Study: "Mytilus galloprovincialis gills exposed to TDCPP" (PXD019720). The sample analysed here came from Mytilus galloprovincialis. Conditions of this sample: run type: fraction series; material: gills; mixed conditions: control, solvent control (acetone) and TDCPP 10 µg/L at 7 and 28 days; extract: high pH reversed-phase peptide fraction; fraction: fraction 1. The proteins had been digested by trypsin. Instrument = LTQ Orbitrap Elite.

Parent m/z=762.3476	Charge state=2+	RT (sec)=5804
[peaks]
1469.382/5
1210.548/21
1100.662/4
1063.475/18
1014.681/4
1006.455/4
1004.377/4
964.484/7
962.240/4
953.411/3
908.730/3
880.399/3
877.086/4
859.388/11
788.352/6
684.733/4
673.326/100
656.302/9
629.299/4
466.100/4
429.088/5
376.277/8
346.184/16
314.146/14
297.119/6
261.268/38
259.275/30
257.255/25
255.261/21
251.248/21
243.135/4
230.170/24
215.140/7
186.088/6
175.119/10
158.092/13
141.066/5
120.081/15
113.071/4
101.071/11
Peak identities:
101.07 Imm-Q
120.08 Imm-F
158.09 a2
175.12 y1
186.09 b2
297.12 b3-NH3
314.15 b3
346.18 y3
656.30 y6-NH3
673.33 y6
788.35 y7
859.39 y8
1006.46 y9
1063.48 y10
1210.55 y11
First choice: NAQFGFADPTEGNR
Probability: 0.99
Elemental formula: C65H94N20O23; Calculated mass: 1522.6801 Da; Precursor mass error: +0.4 ppm; Intensity explained: 52%; Bond coverage: 9 of 13; Neutral mass: 1522.681 Da; Order not fixed by the main ion series: N1-A2, P9-E11, G12-N13